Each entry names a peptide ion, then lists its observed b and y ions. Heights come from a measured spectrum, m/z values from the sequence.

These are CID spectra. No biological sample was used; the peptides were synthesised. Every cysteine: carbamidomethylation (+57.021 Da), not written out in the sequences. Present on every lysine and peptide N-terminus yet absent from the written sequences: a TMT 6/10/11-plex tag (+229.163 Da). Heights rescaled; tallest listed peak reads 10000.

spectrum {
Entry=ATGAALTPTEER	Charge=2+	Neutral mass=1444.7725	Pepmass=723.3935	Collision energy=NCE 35
301.207  2400 [b1]
304.162  4700 [y2]
402.255  1500 [b2]
433.204  300 [y3]
459.276  1700 [b3]
530.314  3601 [b4]
534.252  200 [y4]
573.293  600 [y11 2+]
601.351  5801 [b5]
631.305  3799 [y5]
732.352  1300 [y6]
815.482  10000 [b7]
845.436  2400 [y7]
916.473  3000 [y8]
987.511  1200 [y9]
1013.583  700 [b9]
1044.532  3501 [y10]
1142.625  4399 [b10]
1145.580  4700 [y11]
1271.668  2600 [b11]
}

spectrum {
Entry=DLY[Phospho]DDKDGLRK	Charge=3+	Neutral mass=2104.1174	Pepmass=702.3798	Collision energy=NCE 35
345.197  1400 [b1]
351.745  7402 [y4 2+]
376.276  1600 [y1]
409.258  300 [y5 2+]
458.281  200 [b2]
532.377  100 [y2]
587.887  10000 [y6 2+]
645.461  8101 [y3]
787.381  200 [b9 2+]
816.338  3701 [b4]
817.509  1600 [y5]
824.429  200 [y9 2+]
865.432  800 [b10 2+]
880.971  1600 [y10 2+]
931.365  5200 [b5]
1174.767  200 [y6]
1403.650  2000 [b7]
1404.821  1100 [y8]
}

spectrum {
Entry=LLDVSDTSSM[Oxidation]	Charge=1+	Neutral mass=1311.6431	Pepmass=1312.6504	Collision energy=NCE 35
456.338  800 [b2]
571.365  6099 [b3]
643.224  300 [y6]
670.434  2800 [b4]
757.466  1500 [b5]
872.493  10000 [b6]
970.403  200 [y9]
973.540  3201 [b7]
1060.572  3000 [b8]
1147.604  3101 [b9]
}

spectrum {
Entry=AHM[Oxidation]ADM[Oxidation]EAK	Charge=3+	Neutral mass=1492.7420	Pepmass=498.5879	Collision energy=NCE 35
219.637  300 [b2 2+]
293.154  3201 [b3 2+]
301.207  300 [b1]
328.673  2300 [b4 2+]
362.199  2400 [y4 2+]
376.276  6802 [y1]
386.186  10000 [b5 2+]
419.713  1400 [y5 2+]
438.266  3799 [b2]
447.313  9302 [y2]
455.231  900 [y6 2+]
459.704  9302 [b6 2+]
524.225  7900 [b7 2+]
528.749  2200 [y7 2+]
559.744  4399 [b8 2+]
576.355  5601 [y3]
585.302  1100 [b3]
597.278  300 [y8 2+]
656.339  1300 [b4]
723.391  2900 [y4]
771.366  2000 [b5]
838.418  1200 [y5]
909.455  500 [y6]
}

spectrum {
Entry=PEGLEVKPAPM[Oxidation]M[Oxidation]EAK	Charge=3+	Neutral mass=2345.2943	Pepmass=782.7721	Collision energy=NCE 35
456.266  1000 [b2]
484.243  1000 [y6 2+]
606.374  10000 [b7 2+]
690.419  7998 [b9 2+]
746.917  2000 [y9 2+]
796.451  1000 [y10 2+]
967.479  1000 [y6]
1135.569  1000 [y8]
}

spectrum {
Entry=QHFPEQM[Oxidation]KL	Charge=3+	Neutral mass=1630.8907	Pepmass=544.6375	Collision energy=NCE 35
248.147  244 [b2 2+]
321.682  975 [b3 2+]
358.229  366 [b1]
370.208  244 [b4 2+]
382.731  366 [y4 2+]
434.729  1708 [b5 2+]
489.360  1586 [y2]
495.288  10000 [b2]
498.759  1830 [b6 2+]
569.312  3171 [y7 2+]
572.276  1464 [b7 2+]
636.395  854 [y3]
637.842  366 [y8 2+]
642.356  6221 [b3]
739.409  244 [b4]
764.454  854 [y4]
868.451  366 [b5]
893.496  244 [y5]
990.549  610 [y6]
}

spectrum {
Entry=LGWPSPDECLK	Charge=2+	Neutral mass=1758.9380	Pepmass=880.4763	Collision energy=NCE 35
343.254  1100 [b1]
376.276  900 [y1]
400.276  2600 [b2]
489.360  400 [y2]
495.760  300 [y6 2+]
586.355  5298 [b3]
587.802  1801 [y8 2+]
649.390  1200 [y3]
680.842  200 [y9 2+]
683.408  200 [b4]
770.440  1100 [b5]
778.433  3899 [y4]
893.460  200 [y5]
982.520  2700 [b7]
990.513  2200 [y6]
1077.545  800 [y7]
1111.562  500 [b8]
1174.598  10000 [y8]
1271.593  200 [b9]
1360.677  400 [y9]
1384.677  400 [b10]
1417.698  1300 [y10]
}

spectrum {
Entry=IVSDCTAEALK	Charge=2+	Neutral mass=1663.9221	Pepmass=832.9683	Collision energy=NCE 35
343.254  3601 [b1]
376.276  3501 [y1]
442.323  3201 [b2]
489.360  2200 [y2]
511.281  200 [y7 2+]
529.355  700 [b3]
560.397  4900 [y3]
644.382  10000 [b4]
689.440  2100 [y4]
760.477  2100 [y5]
804.412  1500 [b5]
861.524  1500 [y6]
905.460  1300 [b6]
976.497  1500 [b7]
1021.555  8599 [y7]
1105.540  3601 [b8]
1136.582  1899 [y8]
1176.577  3101 [b9]
1223.614  5400 [y9]
1289.661  3201 [b10]
1322.682  5698 [y10]
}

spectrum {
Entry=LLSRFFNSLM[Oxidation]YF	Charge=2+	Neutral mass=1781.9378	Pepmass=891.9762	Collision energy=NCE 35
343.254  1666 [b1]
476.185  1666 [y3]
654.387  5000 [b9 2+]
676.301  1666 [y5]
699.471  1666 [b4]
727.905  5000 [b10 2+]
809.437  10000 [b11 2+]
846.540  3333 [b5]
993.608  3333 [b6]
1440.698  1666 [y11]
}

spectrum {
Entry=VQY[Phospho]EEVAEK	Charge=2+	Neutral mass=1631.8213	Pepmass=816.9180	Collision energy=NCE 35
329.239  4600 [b1]
376.276  8901 [y1]
457.297  2700 [b2]
505.318  5000 [y2]
576.355  10000 [y3]
652.802  400 [y8 2+]
675.424  5000 [y4]
700.327  1700 [b3]
804.466  2000 [y5]
829.369  2400 [b4]
933.509  2100 [y6]
958.412  6001 [b5]
1057.480  6401 [b6]
1128.518  4600 [b7]
1176.539  2400 [y7]
1257.560  5298 [b8]
1304.597  300 [y8]
}

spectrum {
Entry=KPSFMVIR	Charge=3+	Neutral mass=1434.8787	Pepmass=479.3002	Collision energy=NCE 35
175.119  2200 [y1]
288.203  200 [y2]
294.218  4500 [b1 2+]
342.744  200 [b2 2+]
386.260  600 [b3 2+]
387.271  500 [y3]
425.236  700 [y7 2+]
459.794  2600 [b4 2+]
518.312  600 [y4]
525.315  10000 [b5 2+]
574.849  9102 [b6 2+]
587.428  1200 [b1]
631.391  6299 [b7 2+]
665.380  700 [y5]
752.412  600 [y6]
849.465  5400 [y7]
1049.622  300 [b5]
1148.690  200 [b6]
}

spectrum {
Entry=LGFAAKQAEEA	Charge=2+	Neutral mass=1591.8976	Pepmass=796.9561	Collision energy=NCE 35
343.254  1100 [b1]
400.276  800 [b2]
523.788  1100 [y8 2+]
547.236  1400 [y5]
587.871  2900 [b7 2+]
597.322  300 [y9 2+]
618.381  1100 [b4]
623.390  2200 [b8 2+]
625.833  200 [y10 2+]
687.911  6001 [b9 2+]
689.418  1200 [b5]
752.432  10000 [b10 2+]
904.494  1100 [y6]
975.531  1500 [y7]
1046.676  2000 [b6]
1174.735  200 [b7]
1193.636  600 [y9]
1245.772  100 [b8]
1250.658  2200 [y10]
}

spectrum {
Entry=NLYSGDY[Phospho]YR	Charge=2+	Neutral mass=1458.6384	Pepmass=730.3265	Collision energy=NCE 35
338.182  300 [y2]
344.213  3101 [b1]
457.297  3101 [b2]
502.181  400 [y7 2+]
581.212  9600 [y3]
620.361  4800 [b3]
696.239  400 [y4]
707.393  2500 [b4]
753.260  2500 [y5]
764.414  500 [b5]
840.292  4299 [y6]
879.441  10000 [b6]
1003.356  4099 [y7]
1116.440  2300 [y8]
1122.471  1500 [b7]
1285.534  1600 [b8]
}